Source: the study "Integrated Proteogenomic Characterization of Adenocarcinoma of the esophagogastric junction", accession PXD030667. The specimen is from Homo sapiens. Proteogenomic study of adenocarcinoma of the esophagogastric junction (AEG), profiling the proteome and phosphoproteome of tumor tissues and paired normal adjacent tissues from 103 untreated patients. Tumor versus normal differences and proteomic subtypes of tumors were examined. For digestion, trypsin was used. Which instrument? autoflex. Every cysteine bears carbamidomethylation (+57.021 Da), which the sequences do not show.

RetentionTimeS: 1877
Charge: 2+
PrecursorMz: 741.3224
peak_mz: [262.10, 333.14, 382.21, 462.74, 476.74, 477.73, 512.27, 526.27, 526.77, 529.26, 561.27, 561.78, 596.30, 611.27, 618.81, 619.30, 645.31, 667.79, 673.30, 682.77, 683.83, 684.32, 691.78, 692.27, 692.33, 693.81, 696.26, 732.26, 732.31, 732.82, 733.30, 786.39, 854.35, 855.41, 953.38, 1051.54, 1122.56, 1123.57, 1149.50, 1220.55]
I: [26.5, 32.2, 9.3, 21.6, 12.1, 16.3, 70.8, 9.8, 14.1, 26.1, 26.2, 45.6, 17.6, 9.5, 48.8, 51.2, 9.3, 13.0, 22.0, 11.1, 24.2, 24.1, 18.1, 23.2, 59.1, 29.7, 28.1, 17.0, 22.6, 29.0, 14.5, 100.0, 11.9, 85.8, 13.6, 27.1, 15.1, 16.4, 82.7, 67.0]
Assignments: 262.10 is y2 +NE | 333.14 is y3 +A | 529.26 is y5 +PV | 696.26 is y6 +S[Phospho] | 673.30 is b5 | 786.39 is b6 +I | 953.38 is b7 +S[Phospho] | 1149.50 is b9 +PV | 1220.55 is b10 +A | 667.79 is b11^2 +N | 855.41 is b7-98 | 476.74 is b8-98^2 | 1051.54 is b9-98 | 526.27 is b9-98^2 | 1122.56 is b10-98 | 561.78 is b10-98^2 | 618.81 is b11-98^2 | 645.31 is a5 | 692.33 is precursor-98^2 | 732.31 is precursor-18^2 | 732.82 is precursor-17^2 | 382.21 is internal PVAN | 619.30 is b11-98^2 M+1 | 1123.57 is b10-98 M+1
Proposed peptide: RLNECIS[Phospho]PVANE
Confidence: near certain
Calculated mass: 1480.6381 Da
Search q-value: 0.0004
Organism: Homo sapiens
Observed mass: 1480.630 Da
Specificity: one end was not made by the enzyme